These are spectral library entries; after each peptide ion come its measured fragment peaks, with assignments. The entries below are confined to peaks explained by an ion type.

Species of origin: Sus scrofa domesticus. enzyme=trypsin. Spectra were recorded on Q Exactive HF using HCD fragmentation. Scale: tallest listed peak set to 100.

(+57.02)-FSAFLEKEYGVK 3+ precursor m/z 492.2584
[
#1 (102.056 4) = imm E
#2 (120.081 97) = imm F
#3 (129.103 28) = y_1-18
#4 (130.087 18) = y_1-17
#5 (131.082 9) = internal-SA-28
#6 (136.076 4) = imm Y
#7 (147.113 19) = y_1
#8 (159.077 7) = internal-SA
#9 (177.103 100) = a_1
#10 (191.118 14) = internal-AF-28
#11 (219.113 19) = internal-AF
#12 (230.150 7) = internal-EK-28
#13 (233.165 8) = internal-FL-28
#14 (240.134 6) = internal-EK-18
#15 (243.135 3) = internal-LE
#16 (246.182 3) = y_2
#17 (258.145 2) = internal-EK
#18 (261.159 3) = internal-FL
#19 (264.134 3) = a_2
#20 (274.119 5) = b_2-18
#21 (292.129 3) = b_2
#22 (303.203 7) = y_3
#23 (306.145 10) = internal-SAF
#24 (345.156 4) = b_3-18
#25 (363.166 3) = b_3
#26 (448.252 4) = y_4-18
#27 (466.266 12) = y_4
#28 (483.269 7) = y_8(2+)
#29 (510.234 2) = b_4
#30 (556.804 10) = y_9(2+)
#31 (577.299 6) = y_5-18
#32 (592.322 6) = y_10(2+)
#33 (595.308 7) = y_5
#34 (635.841 7) = y_11(2+)
#35 (723.405 11) = y_6
#36 (834.436 4) = y_7-18
#37 (852.446 14) = y_7
#38 (965.531 11) = y_8
#39 (1112.594 3) = y_9
]
Confidence in the match: strong, 90%